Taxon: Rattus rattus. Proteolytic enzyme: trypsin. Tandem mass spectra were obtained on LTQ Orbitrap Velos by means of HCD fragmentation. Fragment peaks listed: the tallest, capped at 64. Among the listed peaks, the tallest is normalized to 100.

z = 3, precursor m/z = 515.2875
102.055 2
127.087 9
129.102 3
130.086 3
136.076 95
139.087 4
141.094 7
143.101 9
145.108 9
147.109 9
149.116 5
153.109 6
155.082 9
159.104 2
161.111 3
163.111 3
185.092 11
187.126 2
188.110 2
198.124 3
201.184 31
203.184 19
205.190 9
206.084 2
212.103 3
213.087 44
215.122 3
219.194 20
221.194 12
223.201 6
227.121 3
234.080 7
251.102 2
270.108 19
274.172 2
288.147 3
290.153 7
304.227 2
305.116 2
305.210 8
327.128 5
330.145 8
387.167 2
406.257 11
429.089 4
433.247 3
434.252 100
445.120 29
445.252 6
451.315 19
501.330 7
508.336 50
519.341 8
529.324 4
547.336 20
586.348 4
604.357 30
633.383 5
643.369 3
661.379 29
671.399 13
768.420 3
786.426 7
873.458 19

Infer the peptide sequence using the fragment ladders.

Neutral precursor mass: 1542.841 Da, from m/z 515.2875 at charge 3+.

y ladder as read from the C-terminus, with water plus a proton (19.018) as the base:
y1 451.315: +432.297 = K(+304.21)
y2 508.336: +57.021 = G
y3 671.399: +163.063 = Y
y4 786.426: +115.027 = D
From the final y ion to the whole peptide (MH+): 757.42 = a gap of unknown composition

Reading the b ions from the N-terminus, with a proton (1.007) as the start:
b1 434.252: +433.245 = E with the terminal +304.21
b2 547.336: +113.084 = L/I
b3 604.357: +57.021 = G
b4 661.379: +57.022 = G
b6 873.458: +212.079 = a gap that fits D + P (order open)
Spacing between the final b ion and MH+ minus water: 652.38 = a gap of unknown composition

b 661.379 plus y 786.426 differs from the neutral mass plus two protons by 97.05 = P

We match the spectrum to [+304.2054]-ELGGPDYGK[+304.2054], calculated mass 1542.850 Da. Caveat: nothing in these steps tells L from I.

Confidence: 0.99
What each peak is: 451.315 (y1 +K[+304.2054]), 508.336 (y2 +G), 671.399 (y3 +Y), 786.426 (y4 +D), 434.252 (b1 +[+304.2054]-E), 547.336 (b2 +L), 604.357 (b3 +G), 661.379 (b4 +G), 873.458 (b6 +PD), 768.420 (y4-H2O), 529.324 (b2-H2O), 586.348 (b3-H2O), 643.369 (b4-H2O), 406.257 (a1), 519.341 (a2), 633.383 (a4), 127.087 (GP-CO internal), 155.082 (GP internal), 185.092 (PD-CO internal), 212.103 (GGP internal), 213.087 (PD internal), 270.108 (GPD internal), 327.128 (GGPD internal), 102.055 (E immonium), 136.076 (Y immonium), 305.210 (tag ion)